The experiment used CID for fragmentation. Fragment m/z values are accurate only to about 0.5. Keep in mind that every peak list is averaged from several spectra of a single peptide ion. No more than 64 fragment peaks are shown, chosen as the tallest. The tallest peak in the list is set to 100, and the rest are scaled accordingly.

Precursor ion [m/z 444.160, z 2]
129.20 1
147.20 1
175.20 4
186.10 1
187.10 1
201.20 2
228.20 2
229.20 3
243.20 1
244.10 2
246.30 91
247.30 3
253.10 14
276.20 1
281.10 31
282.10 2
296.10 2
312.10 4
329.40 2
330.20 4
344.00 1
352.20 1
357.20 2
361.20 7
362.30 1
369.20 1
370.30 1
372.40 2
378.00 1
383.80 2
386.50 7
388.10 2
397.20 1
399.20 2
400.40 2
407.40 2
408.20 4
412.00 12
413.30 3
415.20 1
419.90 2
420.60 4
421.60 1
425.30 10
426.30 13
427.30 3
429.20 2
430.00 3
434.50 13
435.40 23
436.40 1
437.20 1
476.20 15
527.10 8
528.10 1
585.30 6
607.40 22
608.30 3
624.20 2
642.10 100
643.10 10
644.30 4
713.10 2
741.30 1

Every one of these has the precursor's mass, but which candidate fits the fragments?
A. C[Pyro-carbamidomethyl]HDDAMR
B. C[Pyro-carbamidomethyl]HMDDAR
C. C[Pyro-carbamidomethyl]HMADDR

Answer: B
Per candidate, the matched b and y ions number 7 for A, 12 for B and 8 for C.

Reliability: confident
Fragment matches:
- y1, 175.20
- y2-NH3, 229.20
- y2, 246.30
- a2, 253.10
- b2, 281.10
- y3, 361.20
- y3 13C, 362.30
- b3, 412.00
- precursor-H2O++, 435.40
- y4, 476.20
- b4, 527.10
- b4 13C, 528.10
- y5, 607.40
- y5 13C, 608.30
- b5-H2O, 624.20
- b5, 642.10
- b5 13C, 643.10
- b6, 713.10